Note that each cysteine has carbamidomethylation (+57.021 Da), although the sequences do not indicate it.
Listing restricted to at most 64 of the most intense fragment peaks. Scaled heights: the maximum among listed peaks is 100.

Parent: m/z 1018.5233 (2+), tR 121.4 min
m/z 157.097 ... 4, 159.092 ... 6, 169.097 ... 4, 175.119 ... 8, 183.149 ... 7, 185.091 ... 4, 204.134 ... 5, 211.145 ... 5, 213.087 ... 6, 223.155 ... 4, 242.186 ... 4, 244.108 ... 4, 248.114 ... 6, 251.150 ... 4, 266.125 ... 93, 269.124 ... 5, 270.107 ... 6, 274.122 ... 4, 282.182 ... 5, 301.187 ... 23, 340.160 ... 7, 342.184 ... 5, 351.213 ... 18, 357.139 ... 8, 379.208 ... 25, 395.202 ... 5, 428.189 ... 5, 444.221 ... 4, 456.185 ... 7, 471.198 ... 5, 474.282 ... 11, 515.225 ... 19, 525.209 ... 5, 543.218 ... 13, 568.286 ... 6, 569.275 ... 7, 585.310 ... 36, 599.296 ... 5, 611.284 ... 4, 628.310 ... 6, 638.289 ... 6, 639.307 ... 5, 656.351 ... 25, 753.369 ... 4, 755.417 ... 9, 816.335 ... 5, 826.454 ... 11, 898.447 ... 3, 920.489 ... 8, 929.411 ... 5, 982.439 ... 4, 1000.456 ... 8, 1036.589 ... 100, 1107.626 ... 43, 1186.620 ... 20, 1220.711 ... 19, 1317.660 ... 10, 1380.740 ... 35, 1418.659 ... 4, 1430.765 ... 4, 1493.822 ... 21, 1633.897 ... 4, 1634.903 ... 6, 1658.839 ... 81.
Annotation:
175.12 → y1
585.31 → y6
656.35 → y7
755.42 → y8
826.45 → y9
1036.59 → y11
1107.63 → y12
1220.71 → y13
1380.74 → y14
1493.82 → y15
185.09 → b2
357.14 → b4
543.22 → b5
816.34 → b7
929.41 → b8
1000.46 → b9
568.29 → y6-NH3
525.21 → b5-H2O
638.29 → b6-H2O
982.44 → b9-H2O
1658.84 → b17-H2O
157.10 → a2
515.23 → a5
169.10 → internal AP
183.15 → internal PL-CO
211.15 → internal PL
213.09 → internal PD
244.11 → internal GW
270.11 → internal PDG
274.12 → internal LC
282.18 → internal LAP
456.19 → internal PDGW
569.28 → internal PDGWL
159.09 → imm W
Likeliest peptide: SPDGWLCLAPLAVAPGAQGR (firm, 99%)
Calculated mass: 2035.0309 Da | Precursor error: +0.5 ppm | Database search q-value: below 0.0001 | Protein's organism: Ruegeria pomeroyi | Measured neutral mass: 2035.032 Da | Order not fixed by the main ion series: S1-P2, D3-G4, P10-L11, P15-G19
Probable second peptide in the scan: AGHIPMLMPTLQSADLWR (2+), giving b3 266.13, b4 379.21, y3 474.28, y10 1186.62, y11 1317.66

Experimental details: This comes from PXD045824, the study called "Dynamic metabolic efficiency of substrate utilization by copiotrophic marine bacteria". Organisms in this study: Alteromonas macleodii and Ruegeria pomeroyi DSS-3. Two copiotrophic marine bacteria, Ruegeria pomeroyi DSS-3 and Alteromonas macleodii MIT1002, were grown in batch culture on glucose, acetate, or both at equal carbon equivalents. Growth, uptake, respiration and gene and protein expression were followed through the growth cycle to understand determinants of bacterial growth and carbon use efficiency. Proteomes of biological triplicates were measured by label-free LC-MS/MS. Experimental condition: strain: DSS-3; material: cells; medium: glucose + acetate. Digestion enzyme: trypsin. Note that the instrument was Orbitrap Fusion.